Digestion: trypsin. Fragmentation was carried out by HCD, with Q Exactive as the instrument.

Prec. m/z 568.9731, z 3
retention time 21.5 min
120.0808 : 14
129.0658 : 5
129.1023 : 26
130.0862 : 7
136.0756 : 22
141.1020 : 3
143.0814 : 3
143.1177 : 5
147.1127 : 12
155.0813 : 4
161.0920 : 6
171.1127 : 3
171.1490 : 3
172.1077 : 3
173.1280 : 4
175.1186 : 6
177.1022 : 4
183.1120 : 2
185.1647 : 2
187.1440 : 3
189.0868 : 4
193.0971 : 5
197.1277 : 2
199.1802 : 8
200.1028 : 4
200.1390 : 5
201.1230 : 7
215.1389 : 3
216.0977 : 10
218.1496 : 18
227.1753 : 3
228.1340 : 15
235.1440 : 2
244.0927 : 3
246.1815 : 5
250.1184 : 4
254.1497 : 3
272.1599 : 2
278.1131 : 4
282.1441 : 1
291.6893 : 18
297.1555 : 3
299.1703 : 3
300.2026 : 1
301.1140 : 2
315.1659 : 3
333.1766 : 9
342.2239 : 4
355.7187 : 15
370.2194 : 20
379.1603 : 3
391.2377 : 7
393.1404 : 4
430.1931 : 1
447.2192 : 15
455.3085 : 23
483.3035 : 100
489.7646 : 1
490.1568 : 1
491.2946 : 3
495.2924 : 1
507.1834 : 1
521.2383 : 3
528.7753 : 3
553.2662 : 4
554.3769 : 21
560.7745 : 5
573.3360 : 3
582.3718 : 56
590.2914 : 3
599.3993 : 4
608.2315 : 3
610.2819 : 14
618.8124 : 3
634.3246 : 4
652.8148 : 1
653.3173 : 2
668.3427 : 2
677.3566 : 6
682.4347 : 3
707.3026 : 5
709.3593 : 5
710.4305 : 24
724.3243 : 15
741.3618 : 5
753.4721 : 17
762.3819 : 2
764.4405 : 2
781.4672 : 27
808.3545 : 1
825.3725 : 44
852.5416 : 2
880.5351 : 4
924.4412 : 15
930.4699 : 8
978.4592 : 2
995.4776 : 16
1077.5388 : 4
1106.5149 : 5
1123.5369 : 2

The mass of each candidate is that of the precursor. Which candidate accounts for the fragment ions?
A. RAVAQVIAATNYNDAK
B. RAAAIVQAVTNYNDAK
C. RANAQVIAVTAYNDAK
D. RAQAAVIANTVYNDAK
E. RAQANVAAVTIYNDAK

RAAAIVQAVTNYNDAK, option B.

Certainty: confident
Ion assignments: 129.1023 [y1-18] | 130.0862 [y1-17] | 136.0756 [imm. Y] | 143.0814 [int AA] | 143.1177 [int AV-28] | 147.1127 [y1] | 171.1127 [int AV] | 172.1077 [int QA-28] | 177.1022 [b4-17^2] | 200.1028 [int QA] | 200.1390 [y2-18] | 201.1230 [y2-17] | 216.0977 [int TN] | 218.1496 [y2] | 228.1340 [int VQ] | 250.1184 [int NY-28] | 254.1497 [int AVT-18] | 272.1599 [int AVT] | 278.1131 [int NY] | 291.6893 [b6^2] | 299.1703 [int VQA] | 301.1140 [int NDA] | 315.1659 [y3-18] | 333.1766 [y3] | 342.2239 [a4] | 355.7187 [b7^2] | 370.2194 [b4] | 379.1603 [int TNY] | 391.2377 [b8^2] | 393.1404 [int YND] | 430.1931 [y4-17] | 447.2192 [y4] | 455.3085 [a5] | 483.3035 [b5] | 491.2946 [b10^2] | 507.1834 [int NYND] | 553.2662 [y10-18^2] | 554.3769 [a6] | 582.3718 [b6] | 610.2819 [y5] | 668.3427 [y12^2] | 682.4347 [a7] | 707.3026 [y6-17] | 710.4305 [b7] | 724.3243 [y6] | 753.4721 [a8] | 764.4405 [b8-17] | 781.4672 [b8] | 825.3725 [y7] | 852.5416 [a9] | 880.5351 [b9] | 924.4412 [y8] | 978.4592 [y9-17] | 995.4776 [y9] | 1106.5149 [y10-17] | 1123.5369 [y10]
Probable second peptide in the scan: TSNEAKFPAQLC(cam)DVK (3+, m/z 569.95): 189.0868 [b2] | 246.1815 [y2] | 521.2383 [y4] | 634.3246 [y5] | 762.3819 [y6] | 930.4699 [y8] | 1077.5388 [y9]